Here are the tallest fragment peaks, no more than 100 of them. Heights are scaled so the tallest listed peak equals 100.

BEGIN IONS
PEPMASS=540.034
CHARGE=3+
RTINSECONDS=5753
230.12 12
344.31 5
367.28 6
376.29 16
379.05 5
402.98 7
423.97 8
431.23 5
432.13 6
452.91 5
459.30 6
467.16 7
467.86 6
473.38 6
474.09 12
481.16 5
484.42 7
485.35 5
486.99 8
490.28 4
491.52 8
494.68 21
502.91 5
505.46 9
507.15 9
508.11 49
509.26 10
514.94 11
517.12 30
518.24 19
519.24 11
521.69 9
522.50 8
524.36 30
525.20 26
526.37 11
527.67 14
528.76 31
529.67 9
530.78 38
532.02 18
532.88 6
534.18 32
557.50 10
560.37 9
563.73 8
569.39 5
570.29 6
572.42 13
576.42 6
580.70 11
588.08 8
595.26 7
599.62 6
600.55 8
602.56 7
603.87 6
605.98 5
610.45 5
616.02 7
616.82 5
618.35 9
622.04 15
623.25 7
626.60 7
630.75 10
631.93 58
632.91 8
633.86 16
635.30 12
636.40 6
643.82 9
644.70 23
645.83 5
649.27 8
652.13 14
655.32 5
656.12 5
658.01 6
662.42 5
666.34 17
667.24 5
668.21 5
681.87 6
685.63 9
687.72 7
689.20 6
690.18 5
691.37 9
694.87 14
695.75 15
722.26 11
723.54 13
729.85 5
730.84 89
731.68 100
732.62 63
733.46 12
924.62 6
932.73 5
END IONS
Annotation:
376.29	y(1) +K(tmt)
524.36	y(5)++
580.70	y(6)++ +I
644.70	y(7)++ +Q
459.30	b(2) +(tmt)-TQ
572.42	b(3) +I
685.63	b(4) +L
622.04	b(7)++ +SIK(tmt)
534.18	p-H2O+++
Ranked matches: {"(tmt)-TQILSIK(tmt)K(tmt)": "90%"}
PTMs: a TMT 6/10/11-plex tag on the N-terminus, a TMT 6/10/11-plex tag on K7 and a TMT 6/10/11-plex tag on K8; Elemental formula: C66[13C]12H139N14[15N]3O18; Matched intensity: 12%; Bonds covered: 5 of 7; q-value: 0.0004; From protein: Interleukin-1 receptor accessory protein (IL1RAP, Q9NPH3); Precursor neutral mass: 1617.080 Da; Order not fixed by the main ion series: S5-K7

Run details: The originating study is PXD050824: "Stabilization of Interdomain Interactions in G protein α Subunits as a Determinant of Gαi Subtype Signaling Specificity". The sample was prepared from Homo sapiens. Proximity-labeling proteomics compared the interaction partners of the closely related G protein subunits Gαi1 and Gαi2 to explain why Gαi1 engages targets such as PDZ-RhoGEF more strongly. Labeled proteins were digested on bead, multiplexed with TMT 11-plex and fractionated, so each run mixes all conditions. The protease here was trypsin. Note that the data were acquired on Orbitrap Fusion with CID fragmentation. Fragments were measured at unit resolution, so match them within 0.5 m/z.